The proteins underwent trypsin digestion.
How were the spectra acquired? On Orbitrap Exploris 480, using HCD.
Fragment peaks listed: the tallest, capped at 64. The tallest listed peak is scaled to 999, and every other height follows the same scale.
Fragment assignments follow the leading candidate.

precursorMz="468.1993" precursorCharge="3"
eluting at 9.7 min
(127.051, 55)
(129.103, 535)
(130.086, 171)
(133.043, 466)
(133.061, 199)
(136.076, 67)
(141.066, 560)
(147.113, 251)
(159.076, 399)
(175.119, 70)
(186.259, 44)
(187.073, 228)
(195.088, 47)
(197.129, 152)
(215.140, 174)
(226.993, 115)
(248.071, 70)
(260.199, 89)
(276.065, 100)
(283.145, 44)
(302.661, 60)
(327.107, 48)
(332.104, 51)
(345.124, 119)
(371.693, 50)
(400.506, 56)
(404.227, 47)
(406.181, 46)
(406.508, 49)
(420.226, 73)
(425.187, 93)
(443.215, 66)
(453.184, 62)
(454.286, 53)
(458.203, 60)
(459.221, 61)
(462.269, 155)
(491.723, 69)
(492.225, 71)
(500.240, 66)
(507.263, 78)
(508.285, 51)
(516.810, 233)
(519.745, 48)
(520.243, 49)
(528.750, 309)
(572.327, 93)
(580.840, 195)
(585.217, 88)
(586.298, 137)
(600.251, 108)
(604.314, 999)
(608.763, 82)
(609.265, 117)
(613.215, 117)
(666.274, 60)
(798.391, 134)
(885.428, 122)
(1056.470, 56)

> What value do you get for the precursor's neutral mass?
It is 1401.576 Da, since (m/z − 1.00728) × 3 gives that value.

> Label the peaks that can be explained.
- 129.103: y1-H2O
- 130.086: y1-NH3
- 133.043: imm(C(cam))
- 147.113: y1
- 159.076: a2
- 187.073: b2
- 195.088: int(GH)
- 248.071: int(SC[Carbamidomethyl])
- 260.199: y2
- 276.065: int(DC[Carbamidomethyl])
- 302.661: y5 2+
- 332.104: int(C[Carbamidomethyl]GN)
- 345.124: int(PSC[Carbamidomethyl])
- 406.181: y11 3+
- 420.226: y3
- 443.215: y8 2+
- 491.723: y9-NH3 2+
- 492.225: y9-NH3 2+ iso1
- 500.240: y9 2+
- 507.263: y4
- 519.745: y10-H2O 2+
- 520.243: y10-NH3 2+
- 528.750: y10 2+
- 586.298: y5-H2O
- 600.251: y11-NH3 2+
- 604.314: y5
- 608.763: y11 2+
- 609.265: y11 2+ iso1
- 666.274: y12 2+
- 798.391: y7
- 885.428: y8
- 1056.470: y10

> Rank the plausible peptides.
ADC[Carbamidomethyl]GNSGHPSC[Carbamidomethyl]LK (confidence 99%)